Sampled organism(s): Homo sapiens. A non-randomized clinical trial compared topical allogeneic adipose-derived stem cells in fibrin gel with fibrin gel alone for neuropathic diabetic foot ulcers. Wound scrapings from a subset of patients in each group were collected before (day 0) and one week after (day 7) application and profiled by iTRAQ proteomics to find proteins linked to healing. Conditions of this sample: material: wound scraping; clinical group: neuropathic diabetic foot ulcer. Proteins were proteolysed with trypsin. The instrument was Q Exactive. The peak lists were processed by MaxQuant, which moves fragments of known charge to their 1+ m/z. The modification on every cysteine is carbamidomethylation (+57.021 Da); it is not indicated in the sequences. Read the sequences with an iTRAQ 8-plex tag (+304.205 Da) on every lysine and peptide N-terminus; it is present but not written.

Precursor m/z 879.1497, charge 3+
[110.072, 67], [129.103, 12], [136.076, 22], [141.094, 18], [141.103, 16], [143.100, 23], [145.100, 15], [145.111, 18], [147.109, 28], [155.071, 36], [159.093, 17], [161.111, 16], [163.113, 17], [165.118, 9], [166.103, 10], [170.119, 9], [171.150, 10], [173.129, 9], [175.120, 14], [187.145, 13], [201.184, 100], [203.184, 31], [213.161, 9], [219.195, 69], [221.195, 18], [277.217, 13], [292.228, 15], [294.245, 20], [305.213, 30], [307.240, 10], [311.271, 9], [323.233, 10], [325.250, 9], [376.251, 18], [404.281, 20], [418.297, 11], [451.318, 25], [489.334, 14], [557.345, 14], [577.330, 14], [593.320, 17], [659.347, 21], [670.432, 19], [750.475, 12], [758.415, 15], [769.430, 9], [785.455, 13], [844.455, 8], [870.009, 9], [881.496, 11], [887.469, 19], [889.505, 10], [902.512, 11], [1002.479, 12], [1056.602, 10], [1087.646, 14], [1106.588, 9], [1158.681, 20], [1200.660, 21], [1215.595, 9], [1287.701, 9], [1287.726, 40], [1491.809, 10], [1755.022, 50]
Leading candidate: AAREELLAEFGSGTLDLPALTR via the M+1 peak [99%]
PTMs: only the fixed ones | Elemental formula: C109[13C]7H192N31[15N]O37 | Matched intensity: 19% | Cleavages seen: 11 of 21 | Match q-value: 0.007 | Taxon: Homo sapiens | Order not shown by the fragments: A2-L7, G13-L15, P18-T21
Annotation:
[110.072, 67] unassigned, [129.103, 12] unassigned, [136.076, 22] unassigned, [141.094, 18] unassigned, [141.103, 16] unassigned, [143.100, 23] unassigned, [145.100, 15] unassigned, [145.111, 18] unassigned, [147.109, 28] unassigned, [155.071, 36] unassigned, [159.093, 17] unassigned, [161.111, 16] unassigned, [163.113, 17] unassigned, [165.118, 9] unassigned, [166.103, 10] unassigned, [170.119, 9] unassigned, [171.150, 10] unassigned, [173.129, 9] unassigned, [175.120, 14] y1, [187.145, 13] unassigned, [201.184, 100] unassigned, [203.184, 31] unassigned, [213.161, 9] unassigned, [219.195, 69] unassigned, [221.195, 18] unassigned, [277.217, 13] unassigned, [292.228, 15] unassigned, [294.245, 20] unassigned, [305.213, 30] tag ion, [307.240, 10] unassigned, [311.271, 9] unassigned, [323.233, 10] unassigned, [325.250, 9] unassigned, [376.251, 18] b1, [404.281, 20] unassigned, [418.297, 11] unassigned, [451.318, 25] unassigned, [489.334, 14] unassigned, [557.345, 14] y5, [577.330, 14] unassigned, [593.320, 17] unassigned, [659.347, 21] unassigned, [670.432, 19] y6, [750.475, 12] unassigned, [758.415, 15] unassigned, [769.430, 9] unassigned, [785.455, 13] y7, [844.455, 8] b5-NH3, [870.009, 9] unassigned, [881.496, 11] unassigned, [887.469, 19] unassigned, [889.505, 10] unassigned, [902.512, 11] unassigned, [1002.479, 12] unassigned, [1056.602, 10] y10, [1087.646, 14] b7, [1106.588, 9] unassigned, [1158.681, 20] b8, [1200.660, 21] y12, [1215.595, 9] unassigned, [1287.701, 9] unassigned, [1287.726, 40] b9, [1491.809, 10] b11, [1755.022, 50] unassigned